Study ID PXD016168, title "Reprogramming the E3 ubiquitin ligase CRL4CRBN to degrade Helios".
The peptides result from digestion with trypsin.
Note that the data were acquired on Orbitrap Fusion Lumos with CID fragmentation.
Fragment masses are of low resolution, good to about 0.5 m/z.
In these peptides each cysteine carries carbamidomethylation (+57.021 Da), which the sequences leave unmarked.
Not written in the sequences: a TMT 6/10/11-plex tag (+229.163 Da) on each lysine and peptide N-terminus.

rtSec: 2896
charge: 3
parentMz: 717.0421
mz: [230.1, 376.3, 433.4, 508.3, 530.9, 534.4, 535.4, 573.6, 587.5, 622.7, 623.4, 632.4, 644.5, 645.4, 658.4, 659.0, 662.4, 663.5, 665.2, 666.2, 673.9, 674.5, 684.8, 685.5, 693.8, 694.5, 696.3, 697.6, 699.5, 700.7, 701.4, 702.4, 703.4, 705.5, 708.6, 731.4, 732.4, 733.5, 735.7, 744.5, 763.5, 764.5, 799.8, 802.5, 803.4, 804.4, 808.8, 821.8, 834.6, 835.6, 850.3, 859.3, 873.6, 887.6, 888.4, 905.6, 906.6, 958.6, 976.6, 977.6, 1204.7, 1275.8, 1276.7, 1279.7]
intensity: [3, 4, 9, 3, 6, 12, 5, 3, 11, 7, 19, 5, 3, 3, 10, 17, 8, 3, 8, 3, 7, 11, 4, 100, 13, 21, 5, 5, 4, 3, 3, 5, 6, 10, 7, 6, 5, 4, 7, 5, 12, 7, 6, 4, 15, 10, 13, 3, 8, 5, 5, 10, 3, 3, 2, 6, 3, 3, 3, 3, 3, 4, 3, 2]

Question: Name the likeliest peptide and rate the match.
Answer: {"YDGTHPCLAAATQTGK": "99%"}

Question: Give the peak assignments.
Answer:
mz,ion
376.3,y1+
433.4,y2+
508.3,b2+
530.9,b7++
534.4,y3+
535.4,y3+ isotope
587.5,b8++
622.7,b9++
658.4,b10++
662.4,y4+
663.5,y4+ isotope
673.9,y11++
693.8,b11++
744.5,b12++
763.5,y5+
764.5,y5+ isotope
803.4,b5+
808.8,b13++
834.6,y6+
835.6,y6+ isotope
859.3,b14++
905.6,y7+
906.6,y7+ isotope
958.6,y8-H2O+
976.6,y8+

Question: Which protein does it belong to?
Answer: BBSome complex member BBS2 (BBS2, Q9BXC9), residues 24 to 39.

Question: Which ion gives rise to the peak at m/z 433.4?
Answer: m/z 433.4 corresponds to y2+, i.e. the last 2 residues (GK), charge 1+.